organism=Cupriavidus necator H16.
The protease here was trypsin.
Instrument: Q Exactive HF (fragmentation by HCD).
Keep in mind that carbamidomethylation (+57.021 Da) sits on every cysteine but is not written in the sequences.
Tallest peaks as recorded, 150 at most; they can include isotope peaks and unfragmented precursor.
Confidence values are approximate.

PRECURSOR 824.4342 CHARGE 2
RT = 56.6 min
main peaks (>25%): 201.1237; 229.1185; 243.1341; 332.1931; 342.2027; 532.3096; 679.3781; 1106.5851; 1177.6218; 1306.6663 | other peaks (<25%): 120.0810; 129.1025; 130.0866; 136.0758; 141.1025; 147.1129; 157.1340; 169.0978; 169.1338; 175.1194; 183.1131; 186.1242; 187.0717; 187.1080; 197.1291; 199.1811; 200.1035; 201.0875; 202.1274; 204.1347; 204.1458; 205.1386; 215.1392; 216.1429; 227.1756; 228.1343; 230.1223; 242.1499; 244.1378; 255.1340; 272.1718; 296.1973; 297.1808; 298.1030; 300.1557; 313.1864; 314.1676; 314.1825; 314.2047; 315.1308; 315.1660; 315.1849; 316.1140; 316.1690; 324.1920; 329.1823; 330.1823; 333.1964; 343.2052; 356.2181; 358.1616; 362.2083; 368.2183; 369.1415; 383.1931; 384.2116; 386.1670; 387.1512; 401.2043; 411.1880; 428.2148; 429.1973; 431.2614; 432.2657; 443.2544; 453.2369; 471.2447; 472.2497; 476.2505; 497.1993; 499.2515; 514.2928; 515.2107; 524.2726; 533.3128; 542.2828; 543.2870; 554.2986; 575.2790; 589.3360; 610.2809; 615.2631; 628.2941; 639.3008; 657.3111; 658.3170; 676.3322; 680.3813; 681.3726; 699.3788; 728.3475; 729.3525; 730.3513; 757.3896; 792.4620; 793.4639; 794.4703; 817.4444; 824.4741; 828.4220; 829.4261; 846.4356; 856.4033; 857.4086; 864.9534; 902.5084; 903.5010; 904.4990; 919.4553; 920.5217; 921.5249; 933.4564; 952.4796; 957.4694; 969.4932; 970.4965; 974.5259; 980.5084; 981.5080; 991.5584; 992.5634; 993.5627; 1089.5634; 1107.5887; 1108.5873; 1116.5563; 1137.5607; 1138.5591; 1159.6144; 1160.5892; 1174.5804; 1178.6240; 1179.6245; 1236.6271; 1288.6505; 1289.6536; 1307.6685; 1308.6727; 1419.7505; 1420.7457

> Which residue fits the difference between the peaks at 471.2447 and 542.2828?
Delta = 71.0381; match: alanine (A) (residue mass 71.0371).

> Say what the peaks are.
147.1129 y1 +K, 204.1347 y2 +G, 332.1931 y3 +Q, 431.2614 y4 +V, 532.3096 y5 +T, 679.3781 y6 +F, 792.4620 y7 +I, 920.5217 y8 +Q, 991.5584 y9 +A, 1106.5851 y10 +N[+0.9840], 1177.6218 y11 +A, 1306.6663 y12 +E, 1419.7505 y13 +L, 229.1185 b2 +DL, 342.2027 b3 +L, 471.2447 b4 +E, 542.2828 b5 +A, 657.3111 b6 +N[+0.9840], 728.3475 b7 +A, 856.4033 b8 +Q, 969.4932 b9 +I, 1116.5563 b10 +F, 129.1025 y1-H2O, 130.0866 y1-NH3, 186.1242 y2-H2O, 187.1080 y2-NH3, 314.1825 y3-H2O, 315.1660 y3-NH3, 902.5084 y8-H2O, 903.5010 y8-NH3, 974.5259 y9-NH3, 1089.5634 y10-NH3, 1159.6144 y11-H2O, 1160.5892 y11-NH3, 1288.6505 y12-H2O, 324.1920 b3-H2O, 453.2369 b4-H2O, 524.2726 b5-H2O, 639.3008 b6-H2O, 201.1237 a2, 314.2047 a3, 187.0717 internal AN[+0.9840], 199.1811 internal LL-CO, 200.1035 internal AQ, 201.0875 internal EA, 215.1392 internal LE-CO, 227.1756 internal LL, 228.1343 internal VQ, 242.1499 internal QI, 243.1341 internal LE, 298.1030 internal EAN[+0.9840]-H2O, 313.1864 internal AQI, 315.1308 internal N[+0.9840]AQ, 316.1140 internal EAN[+0.9840], 329.1823 internal TVQ, 356.2181 internal LLE, 362.2083 internal IFT, 386.1670 internal AN[+0.9840]AQ, 387.1512 internal EAN[+0.9840]A, 428.2148 internal N[+0.9840]AQI, 429.1973 internal LEAN[+0.9840], 476.2505 internal FTVQ, 120.0810 Imm-F, 202.1274 a2 M+1, 205.1386 y2 M+1, 216.1429 internal LE-CO M+1, 230.1223 b2 M+1, 244.1378 internal LE M+1, 316.1690 y3-NH3 M+1, 333.1964 y3 M+1, 343.2052 b3 M+1, 432.2657 y4 M+1, 472.2497 b4 M+1, 533.3128 y5 M+1, 543.2870 b5 M+1, 680.3813 y6 M+1, 729.3525 b7 M+1, 730.3513 b7 M+2, 793.4639 y7 M+1, 794.4703 y7 M+2, 857.4086 b8 M+1, 904.4990 y8-NH3 M+1, 921.5249 y8 M+1, 970.4965 b9 M+1, 992.5634 y9 M+1, 993.5627 y9 M+2, 1107.5887 y10 M+1, 1108.5873 y10 M+2, 1178.6240 y11 M+1, 1179.6245 y11 M+2, 1289.6536 y12-H2O M+1, 1307.6685 y12 M+1, 1308.6727 y12 M+2, 1420.7457 y13 M+1

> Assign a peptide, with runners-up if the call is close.
  DLLEAN[+0.9840]AQIFTVQGK (prob. 0.99)

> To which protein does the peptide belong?
Malate dehydrogenase (mdh, Q0K8F5), residues 101 to 115.